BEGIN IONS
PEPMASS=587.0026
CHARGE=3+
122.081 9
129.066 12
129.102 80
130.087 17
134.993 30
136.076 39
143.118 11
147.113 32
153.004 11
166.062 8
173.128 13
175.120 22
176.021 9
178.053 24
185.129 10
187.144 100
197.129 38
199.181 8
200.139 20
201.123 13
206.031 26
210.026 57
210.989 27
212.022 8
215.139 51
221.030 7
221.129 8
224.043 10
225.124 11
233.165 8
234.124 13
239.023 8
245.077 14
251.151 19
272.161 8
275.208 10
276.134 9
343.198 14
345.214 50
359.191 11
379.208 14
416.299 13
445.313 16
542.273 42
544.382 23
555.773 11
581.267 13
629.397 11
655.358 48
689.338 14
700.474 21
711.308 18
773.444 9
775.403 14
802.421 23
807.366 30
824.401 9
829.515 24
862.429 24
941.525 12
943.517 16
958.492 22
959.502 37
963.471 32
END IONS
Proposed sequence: IHQYLFQEGVVVAKK
Certainty: 0.99
Calculated mass: 1757.9828 Da
Error: +1.8 ppm
Intensity explained: 30%
Cleavages seen: 11 of 14
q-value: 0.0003
Measured neutral mass: 1757.986 Da
Fragment matches:
ion	m/z
y1-H2O	129.102
b5	655.358
b4	542.273
Y immonium	136.076
y1	147.113
y8	829.515
b6	802.421
y5	544.382
y7	700.474
b2	251.151
y1-NH3	130.087
y4	445.313
b3	379.208
y2	275.208

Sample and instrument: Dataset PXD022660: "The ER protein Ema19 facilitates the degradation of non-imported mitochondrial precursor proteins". Species listed for the study: Chlamydomonas reinhardtii and Saccharomyces cerevisiae. Conditions of this sample: material: cell lysate; medium: full medium with 2% glucose; extract: GFP-Trap co-immunoprecipitation, on-bead tryptic digest. Digestion protease: trypsin. Mass spectrometer: Q Exactive HF. Multiply charged fragments may be listed at their singly charged m/z, since the data were charge-deconvoluted.